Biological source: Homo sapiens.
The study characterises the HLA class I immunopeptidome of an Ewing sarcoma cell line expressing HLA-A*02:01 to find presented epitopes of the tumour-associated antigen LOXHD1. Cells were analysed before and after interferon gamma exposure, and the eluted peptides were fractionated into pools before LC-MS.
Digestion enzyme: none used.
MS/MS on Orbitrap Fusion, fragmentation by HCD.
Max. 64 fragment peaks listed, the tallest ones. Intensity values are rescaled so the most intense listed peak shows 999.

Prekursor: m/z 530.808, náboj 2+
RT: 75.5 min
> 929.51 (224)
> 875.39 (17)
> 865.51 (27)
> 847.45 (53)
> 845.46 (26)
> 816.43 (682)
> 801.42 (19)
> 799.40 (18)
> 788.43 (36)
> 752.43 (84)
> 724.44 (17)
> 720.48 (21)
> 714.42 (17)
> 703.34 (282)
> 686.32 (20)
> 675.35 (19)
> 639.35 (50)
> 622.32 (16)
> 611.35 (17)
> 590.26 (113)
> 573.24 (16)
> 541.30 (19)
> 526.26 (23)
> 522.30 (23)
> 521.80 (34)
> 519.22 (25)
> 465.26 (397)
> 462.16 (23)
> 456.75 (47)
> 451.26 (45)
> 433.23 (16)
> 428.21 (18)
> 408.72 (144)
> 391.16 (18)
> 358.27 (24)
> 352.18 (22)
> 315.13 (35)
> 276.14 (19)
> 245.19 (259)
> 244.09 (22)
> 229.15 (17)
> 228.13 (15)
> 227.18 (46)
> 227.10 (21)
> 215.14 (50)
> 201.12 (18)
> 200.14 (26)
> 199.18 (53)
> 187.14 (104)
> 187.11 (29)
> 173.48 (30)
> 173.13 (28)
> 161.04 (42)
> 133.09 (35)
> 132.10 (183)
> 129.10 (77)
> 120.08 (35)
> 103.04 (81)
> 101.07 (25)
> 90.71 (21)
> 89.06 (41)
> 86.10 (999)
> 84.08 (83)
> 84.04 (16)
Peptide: KM(+15.99)DQALLLI (confident)
Mods: oxidation on M2
Chemical formula: C47H85N11O14S
Calculated mass: 1059.5998 Da
Bond coverage: 7 of 8
From protein: Heparan-alpha-glucosaminide N-acetyltransferase (HGSNAT, Q68CP4)
Location: 78-86
Organism: Homo sapiens
Residues whose order the peaks leave open: K1-M2
Matched peaks: imm. Q-NH3 84.04; imm. K-NH3 84.08; imm. L/I 86.10; imm. Q 101.07; y(1) 132.10; y(2)-H2O 227.18; int. DQ 244.09; y(2) 245.19; b(2) 276.14; int. DQA 315.13; b(6)++ 352.18; y(3) 358.27; b(3) 391.16; b(7)++ 408.72; int. DQAL 428.21; b(8)-NH3++ 456.75; int. M(+15.99)DQA 462.16; b(8)++ 465.26; b(4) 519.22; prec-H2O++ 521.80; prec-NH3++ 522.30; b(5)-CH4SO 526.26; b(5)-NH3 573.24; b(5) 590.26; b(6)-CH4SO 639.35; a(6) 675.35; b(6)-NH3 686.32; b(6) 703.34; b(7)-CH4SO 752.43; a(7) 788.43; b(7)-NH3 799.40; b(7) 816.43; b(8)-CH4SO 865.51; b(8) 929.51